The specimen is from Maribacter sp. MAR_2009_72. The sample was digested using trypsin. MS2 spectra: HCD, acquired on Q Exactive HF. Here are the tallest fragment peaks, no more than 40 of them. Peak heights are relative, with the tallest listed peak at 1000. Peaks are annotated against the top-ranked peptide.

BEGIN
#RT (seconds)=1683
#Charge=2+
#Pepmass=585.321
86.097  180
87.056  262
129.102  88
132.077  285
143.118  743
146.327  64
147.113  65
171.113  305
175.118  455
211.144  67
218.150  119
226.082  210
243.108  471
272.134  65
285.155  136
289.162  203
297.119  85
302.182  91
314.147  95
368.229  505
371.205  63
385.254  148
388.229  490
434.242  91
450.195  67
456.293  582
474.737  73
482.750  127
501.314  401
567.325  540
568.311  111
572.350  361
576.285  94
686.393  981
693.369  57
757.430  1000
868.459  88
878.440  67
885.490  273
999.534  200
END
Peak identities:
- 175.12: y1
- 289.16: y2
- 388.23: y3
- 501.31: y4
- 572.35: y5
- 686.39: y6
- 757.43: y7
- 885.49: y8
- 999.53: y9
- 171.11: b2
- 285.16: b3
- 272.13: y2-NH3
- 371.21: y3-NH3
- 868.46: y8-NH3
- 143.12: a2
- 243.11: NQ internal
- 314.15: NQA internal
- 86.10: immonium L/I
- 87.06: immonium N
First choice: GINQANAIVNR
Conf.: very high, 99%
Mods: none
Monoisotopic mass: 1168.6313 Da
Share of listed intensity explained: 66%
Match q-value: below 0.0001